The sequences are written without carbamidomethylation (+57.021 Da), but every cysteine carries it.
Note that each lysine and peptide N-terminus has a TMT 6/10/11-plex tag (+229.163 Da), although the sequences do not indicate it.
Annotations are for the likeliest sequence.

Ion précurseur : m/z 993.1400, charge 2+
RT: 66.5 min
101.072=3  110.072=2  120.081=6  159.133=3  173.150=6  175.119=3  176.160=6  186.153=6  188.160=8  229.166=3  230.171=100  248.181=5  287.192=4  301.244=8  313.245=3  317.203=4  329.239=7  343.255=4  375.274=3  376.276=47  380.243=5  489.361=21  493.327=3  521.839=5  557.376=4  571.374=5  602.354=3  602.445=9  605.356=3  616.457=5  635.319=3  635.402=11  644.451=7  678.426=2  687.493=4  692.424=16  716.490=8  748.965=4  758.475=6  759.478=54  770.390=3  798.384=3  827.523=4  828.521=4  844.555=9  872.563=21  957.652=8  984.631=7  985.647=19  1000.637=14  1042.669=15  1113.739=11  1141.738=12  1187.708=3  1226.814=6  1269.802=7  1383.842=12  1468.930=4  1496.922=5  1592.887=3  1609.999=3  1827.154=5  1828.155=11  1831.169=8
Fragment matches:
- 376.276: y1+ +K
- 489.361: y2+ +L
- 602.445: y3+ +L
- 716.490: y4+ +N
- 844.555: y5+ +Q
- 1000.637: y7+ +GV
- 1226.814: y9+ +LI
- 287.192: b1+ +G
- 644.451: b2+ +K
- 759.478: b3+ +D
- 872.563: b4+ +L
- 985.647: b5+ +I
- 1042.669: b6+ +G
- 521.839: b6++
- 1141.738: b7+ +V
- 571.374: b7++
- 1269.802: b8+ +Q
- 635.402: b8++
- 1383.842: b9+ +N
- 692.424: b9++
- 1496.922: b10+ +L
- 748.965: b10++
- 1609.999: b11+ +L
- 827.523: y5-NH3+
- 616.457: a2+
- 957.652: a5+
- 1113.739: a7+
- 1468.930: a10+
- 984.631: p-NH3++
- 101.072: Imm-Q
- 230.171: intact tag
- 828.521: y5-NH3+ iso1
Candidates: {"GKDLIGVQNLLK": "99%"}
Monoisotopic mass: 1984.2653 Da
Matched intensity: 76%
Bond coverage: 11 of 11
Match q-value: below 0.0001
Protein: Spectrin alpha chain, non-erythrocytic 1 (Sptan1, P16546)
Residues: 813-824
Protein's organism: Mus musculus
Neutral mass: 1984.265 Da
Stretches of unproven order: none

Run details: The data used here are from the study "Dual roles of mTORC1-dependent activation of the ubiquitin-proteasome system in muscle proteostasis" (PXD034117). Material from Mus musculus was analysed. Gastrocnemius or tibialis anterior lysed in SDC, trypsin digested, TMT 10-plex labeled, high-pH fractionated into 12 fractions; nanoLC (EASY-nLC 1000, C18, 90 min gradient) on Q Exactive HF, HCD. Digested with trypsin. Instrument used: Q Exactive HF.